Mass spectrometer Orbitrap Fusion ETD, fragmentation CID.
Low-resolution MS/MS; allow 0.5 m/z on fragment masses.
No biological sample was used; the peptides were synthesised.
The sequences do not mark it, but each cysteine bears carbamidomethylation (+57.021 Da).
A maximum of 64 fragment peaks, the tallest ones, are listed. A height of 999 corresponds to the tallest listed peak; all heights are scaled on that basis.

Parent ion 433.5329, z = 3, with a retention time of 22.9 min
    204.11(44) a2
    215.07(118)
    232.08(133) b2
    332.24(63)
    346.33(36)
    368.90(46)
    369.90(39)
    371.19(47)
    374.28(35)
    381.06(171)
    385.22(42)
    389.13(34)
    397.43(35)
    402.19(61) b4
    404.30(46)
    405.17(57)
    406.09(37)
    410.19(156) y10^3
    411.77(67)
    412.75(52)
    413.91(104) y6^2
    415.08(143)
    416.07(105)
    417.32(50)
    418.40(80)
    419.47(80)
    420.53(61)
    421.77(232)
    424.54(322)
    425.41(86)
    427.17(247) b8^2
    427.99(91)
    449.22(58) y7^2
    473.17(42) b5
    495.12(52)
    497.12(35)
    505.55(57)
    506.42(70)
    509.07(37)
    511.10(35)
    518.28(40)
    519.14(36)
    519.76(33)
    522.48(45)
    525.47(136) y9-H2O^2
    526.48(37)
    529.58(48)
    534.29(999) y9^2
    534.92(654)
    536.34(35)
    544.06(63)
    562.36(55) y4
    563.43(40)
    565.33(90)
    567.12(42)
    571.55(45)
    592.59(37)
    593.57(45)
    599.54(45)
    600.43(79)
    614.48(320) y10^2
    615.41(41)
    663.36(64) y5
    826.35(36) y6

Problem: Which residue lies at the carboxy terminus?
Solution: Lysine (K).

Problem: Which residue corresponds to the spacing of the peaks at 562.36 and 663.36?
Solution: The residue matching the gap of 101.00 is threonine (T), residue mass 101.05.

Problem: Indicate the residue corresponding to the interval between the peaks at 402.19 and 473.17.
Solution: Gap 70.98: alanine (A), residue mass 71.04.

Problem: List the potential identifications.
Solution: ACGLAYTDYHK
Conf.: 0.99

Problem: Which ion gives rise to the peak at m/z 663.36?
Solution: m/z 663.36 = y5; the last 5 residues (TDYHK), charge 1+.